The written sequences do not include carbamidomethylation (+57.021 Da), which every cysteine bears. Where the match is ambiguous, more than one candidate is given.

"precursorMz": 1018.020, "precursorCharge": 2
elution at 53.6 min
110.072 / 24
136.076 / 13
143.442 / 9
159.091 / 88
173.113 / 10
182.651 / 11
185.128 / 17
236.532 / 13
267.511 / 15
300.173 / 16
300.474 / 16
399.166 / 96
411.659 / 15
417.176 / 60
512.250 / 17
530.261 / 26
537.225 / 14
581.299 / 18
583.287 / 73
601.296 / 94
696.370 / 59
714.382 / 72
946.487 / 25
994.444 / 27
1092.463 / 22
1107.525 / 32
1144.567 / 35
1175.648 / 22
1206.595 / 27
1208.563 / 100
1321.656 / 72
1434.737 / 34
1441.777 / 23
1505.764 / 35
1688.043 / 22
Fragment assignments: Imm-H = 110.072, Imm-W = 159.091, internal LA = 185.128, b3-H2O = 399.166, b3 = 417.176, b4-H2O = 512.250, b4 = 530.261, y5 = 581.299, b5-H2O = 583.287, b5 = 601.296, b6-H2O = 696.370, b6 = 714.382, y8 = 994.444, y9 = 1107.525, y10-CH4SO = 1144.567, y10 = 1208.563, y11 = 1321.656, y12 = 1434.737, y13-CH4SO = 1441.777, y13 = 1505.764
Interpretation: ETWLALLTIM[Oxidation]EHTLNHP [very high, 99%]
Molecular formula: C92H143N23O27S
Bond coverage: 8 of 16
Observed mass: 2034.025 Da
Order taken from the database: E1-W3, M10-H12, T13-P17

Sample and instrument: Origin (species): Homo sapiens. Frag. method: HCD.